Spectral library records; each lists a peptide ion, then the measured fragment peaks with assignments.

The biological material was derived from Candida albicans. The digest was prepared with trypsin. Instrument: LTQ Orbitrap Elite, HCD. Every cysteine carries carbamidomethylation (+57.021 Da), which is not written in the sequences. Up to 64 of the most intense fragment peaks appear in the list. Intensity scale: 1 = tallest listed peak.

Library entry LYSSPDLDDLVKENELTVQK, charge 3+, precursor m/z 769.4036
mz 101.072 abund 0.06 = Q immonium / mz 102.056 abund 0.06 = E immonium / mz 104.054 abund 0.05 / mz 110.072 abund 0.24 / mz 120.082 abund 0.24 / mz 129.103 abund 0.30 = y1-H2O+ / mz 130.087 abund 0.08 = y1-NH3+ / mz 136.077 abund 1.00 = Y immonium / mz 147.114 abund 0.15 = y1+ / mz 153.103 abund 0.06
mz 158.101 abund 0.05 / mz 159.092 abund 0.05 / mz 171.114 abund 0.06 / mz 175.120 abund 0.08 / mz 181.098 abund 0.05 / mz 185.093 abund 0.06 = int SP / mz 185.130 abund 0.05 / mz 197.166 abund 0.06 / mz 199.182 abund 0.06 / mz 201.124 abund 0.07 = int TV
mz 203.068 abund 0.05 / mz 203.122 abund 0.17 / mz 213.088 abund 0.12 = int PD / mz 215.140 abund 0.07 = int LT / mz 234.147 abund 0.14 / mz 235.121 abund 0.22 / mz 237.137 abund 0.06 / mz 249.161 abund 0.72 = a2+ / mz 257.162 abund 0.08 = y2-H2O+ / mz 258.146 abund 0.15 = y2-NH3+
mz 263.140 abund 0.09 / mz 268.204 abund 0.11 / mz 275.173 abund 0.12 = y2+ / mz 277.156 abund 0.20 = b2+ / mz 296.199 abund 0.10 / mz 326.173 abund 0.05 = int PDL / mz 374.243 abund 0.07 = y3+ / mz 401.151 abund 0.05 / mz 441.201 abund 0.11 = int PDLD / mz 444.286 abund 0.15
mz 475.290 abund 0.06 = y4+ / mz 539.334 abund 0.17 / mz 556.229 abund 0.09 = int PDLDD / mz 669.332 abund 0.11 / mz 702.398 abund 0.14 / mz 744.410 abund 0.08 / mz 758.938 abund 0.10 / mz 759.439 abund 0.13 / mz 822.450 abund 0.05 = y14++ / mz 891.477 abund 0.08
mz 918.480 abund 0.09 / mz 928.492 abund 0.18 = y16++ / mz 960.505 abund 0.07 = y8+ / mz 972.007 abund 0.05 = y17++ / mz 1015.527 abund 0.12 = y18++ / mz 1038.546 abund 0.05 / mz 1065.549 abund 0.06 / mz 1073.599 abund 0.05 / mz 1088.601 abund 0.11 = y9+ / mz 1091.601 abund 0.05
mz 1123.564 abund 0.06 / mz 1187.679 abund 0.05 = y10+ / mz 1245.639 abund 0.13 / mz 1300.756 abund 0.06 = y11+
Match probability: 99%